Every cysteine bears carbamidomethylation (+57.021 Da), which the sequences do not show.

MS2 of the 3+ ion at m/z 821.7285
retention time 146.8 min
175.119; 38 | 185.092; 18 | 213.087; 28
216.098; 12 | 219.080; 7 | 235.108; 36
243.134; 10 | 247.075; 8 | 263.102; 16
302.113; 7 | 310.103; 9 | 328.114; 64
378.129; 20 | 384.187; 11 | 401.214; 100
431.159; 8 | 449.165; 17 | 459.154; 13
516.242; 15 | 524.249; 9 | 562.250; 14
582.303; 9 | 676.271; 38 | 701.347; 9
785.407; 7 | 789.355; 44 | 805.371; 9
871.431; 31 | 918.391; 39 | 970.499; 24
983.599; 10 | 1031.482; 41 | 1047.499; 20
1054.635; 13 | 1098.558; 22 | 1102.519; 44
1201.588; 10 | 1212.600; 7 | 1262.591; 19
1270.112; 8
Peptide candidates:
1. DFDALKDLESQVALELCDPER: 0.99
Chemical formula: C105H167N27O39S
Precursor error: +0.1 ppm
Explained intensity: 71%
Bonds covered: 15 of 20
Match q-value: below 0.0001
Source protein: Collagen type VI alpha 6 chain (LOC127362922, A0A8P4GET1)
Neutral mass: 2462.164 Da
Order not fixed by the main ion series: D1-F2, K6-D7, L8-E9, S10-Q11, P19-E20
Peaks accounted for:
| m/z | ion |
|---|---|
| 175.119 | y1 |
| 185.092 | int(DP-CO) |
| 213.087 | int(DP) |
| 216.098 | int(SQ) |
| 235.108 | a2 |
| 243.134 | int(LE) |
| 263.102 | b2 |
| 378.129 | b3 |
| 384.187 | y3-NH3 |
| 401.214 | y3 |
| 431.159 | b4-H2O |
| 449.165 | b4 |
| 516.242 | y4 |
| 524.249 | b9^2 |
| 562.250 | b5 |
| 676.271 | y5 |
| 789.355 | y6 |
| 805.371 | b7 |
| 918.391 | y7 |
| 1031.482 | y8 |
| 1047.499 | b9 |
| 1102.519 | y9 |
| 1201.588 | y10 |
| 1262.591 | b11 |

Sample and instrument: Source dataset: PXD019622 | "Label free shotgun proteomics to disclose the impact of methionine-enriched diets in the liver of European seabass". The sample was taken from Dicentrarchus labrax. Conditions of this sample: material: liver; time: 85 days of feeding. Enzyme used for proteolysis: trypsin. Mass spectrometer: Q Exactive.